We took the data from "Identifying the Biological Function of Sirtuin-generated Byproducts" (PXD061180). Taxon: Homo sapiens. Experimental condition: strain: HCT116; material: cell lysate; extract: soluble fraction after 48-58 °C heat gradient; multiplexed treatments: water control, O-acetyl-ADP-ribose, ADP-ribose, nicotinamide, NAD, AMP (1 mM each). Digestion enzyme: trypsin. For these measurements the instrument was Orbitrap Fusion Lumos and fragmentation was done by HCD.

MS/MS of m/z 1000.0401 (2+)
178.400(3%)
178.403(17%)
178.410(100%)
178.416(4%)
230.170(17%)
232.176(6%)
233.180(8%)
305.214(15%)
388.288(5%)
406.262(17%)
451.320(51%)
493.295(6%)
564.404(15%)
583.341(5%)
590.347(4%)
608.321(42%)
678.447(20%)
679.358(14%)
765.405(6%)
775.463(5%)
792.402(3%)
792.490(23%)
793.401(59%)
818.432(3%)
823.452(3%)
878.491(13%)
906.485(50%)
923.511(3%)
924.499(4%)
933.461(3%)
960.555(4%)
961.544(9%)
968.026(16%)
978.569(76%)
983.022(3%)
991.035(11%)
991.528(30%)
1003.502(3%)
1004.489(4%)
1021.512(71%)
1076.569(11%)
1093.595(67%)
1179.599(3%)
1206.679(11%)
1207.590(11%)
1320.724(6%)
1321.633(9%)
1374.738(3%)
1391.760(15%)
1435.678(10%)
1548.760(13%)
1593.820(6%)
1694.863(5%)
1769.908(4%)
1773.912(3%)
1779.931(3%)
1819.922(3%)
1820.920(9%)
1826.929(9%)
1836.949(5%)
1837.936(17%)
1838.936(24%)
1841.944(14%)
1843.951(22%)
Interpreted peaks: [(305.214, "tag ion"), (406.262, "b1"), (451.320, "y1"), (493.295, "b2"), (564.404, "y2"), (608.321, "b3"), (678.447, "y3"), (679.358, "b4"), (765.405, "a5"), (775.463, "y4-NH3"), (792.490, "y4"), (793.401, "b5"), (878.491, "a6"), (906.485, "b6"), (961.544, "y5-NH3"), (978.569, "y5"), (991.035, "parent-H2O++"), (991.528, "parent-NH3++"), (1003.502, "b7-H2O"), (1004.489, "b7-NH3"), (1021.512, "b7"), (1076.569, "y6-NH3"), (1093.595, "y6"), (1179.599, "a8"), (1206.679, "y7"), (1207.590, "b8"), (1320.724, "y8"), (1321.633, "b9"), (1374.738, "y9-NH3"), (1391.760, "y9"), (1435.678, "b10"), (1548.760, "b11"), (1593.820, "y11")]
Putative peptide: (tmtpro)-TSDANIN(deam)WNNLK(tmtpro)
Estimated confidence: high, 99%
Error: -0.6 ppm; Intensity explained: 68%; Bond coverage: 11 of 11; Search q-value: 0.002; From protein: Serotransferrin (TF, Q29443); Protein's organism: Bos taurus; Order not shown by the fragments: none